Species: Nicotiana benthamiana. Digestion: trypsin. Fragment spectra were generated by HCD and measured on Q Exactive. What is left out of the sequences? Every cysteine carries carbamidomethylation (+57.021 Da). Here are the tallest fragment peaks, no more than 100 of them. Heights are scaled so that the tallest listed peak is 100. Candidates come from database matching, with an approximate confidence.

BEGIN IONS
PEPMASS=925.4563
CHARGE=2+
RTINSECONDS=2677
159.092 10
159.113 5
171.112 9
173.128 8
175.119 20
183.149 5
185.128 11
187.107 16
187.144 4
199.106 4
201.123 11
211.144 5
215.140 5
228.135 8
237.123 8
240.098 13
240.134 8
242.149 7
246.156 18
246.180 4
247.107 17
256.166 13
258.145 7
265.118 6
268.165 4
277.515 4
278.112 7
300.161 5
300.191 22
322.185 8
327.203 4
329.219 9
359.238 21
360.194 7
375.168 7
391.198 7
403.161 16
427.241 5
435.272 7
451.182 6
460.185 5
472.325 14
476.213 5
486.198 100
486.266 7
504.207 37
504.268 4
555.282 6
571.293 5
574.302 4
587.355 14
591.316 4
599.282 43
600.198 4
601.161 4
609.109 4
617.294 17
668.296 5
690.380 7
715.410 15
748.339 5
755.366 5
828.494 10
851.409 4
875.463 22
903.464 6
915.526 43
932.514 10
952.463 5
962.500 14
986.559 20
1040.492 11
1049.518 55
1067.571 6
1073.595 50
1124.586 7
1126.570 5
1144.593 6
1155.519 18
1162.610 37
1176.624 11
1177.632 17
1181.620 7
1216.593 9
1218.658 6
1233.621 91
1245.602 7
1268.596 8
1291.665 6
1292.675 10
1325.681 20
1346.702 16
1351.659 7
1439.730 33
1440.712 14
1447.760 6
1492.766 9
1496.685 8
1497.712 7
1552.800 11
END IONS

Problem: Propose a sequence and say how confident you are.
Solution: (pyro)-QQYTLCSASLQDIIAR 0.99

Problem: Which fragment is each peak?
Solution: int. SL-CO 173.128, y1 175.119, int. IA 185.128, int. TL-CO 187.144, int. SL 201.123, int. TL 215.140, int. YT-CO 237.123, b2 240.098, int. LQ 242.149, y2 246.156, int. YT-H2O 247.107, int. YT 265.118, y3 359.238, a3 375.168, b3 403.161, y4 472.325, a4 476.213, b4-H2O 486.198, b4 504.207, y5 587.355, b5-H2O 599.282, b5 617.294, y6 715.410, y7 828.494, y8 915.526, y9 986.559, y10 1073.595, y11-NH3 1216.593, y11 1233.621, y12 1346.702, y13 1447.760

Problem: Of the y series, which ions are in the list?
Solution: y1, y2, y3, y4, y5, y6, y7, y8, y9, y10, y11, y12 and y13.

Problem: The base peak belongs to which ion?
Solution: The ion observed at m/z 486.198 is b4-H2O. It represents the first 4 residues (QQYT), charge 1+ after loss of water.

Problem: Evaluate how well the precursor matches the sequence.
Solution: The error is -3.2 ppm relative to the theoretical m/z of 925.4593.

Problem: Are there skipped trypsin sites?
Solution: No, none.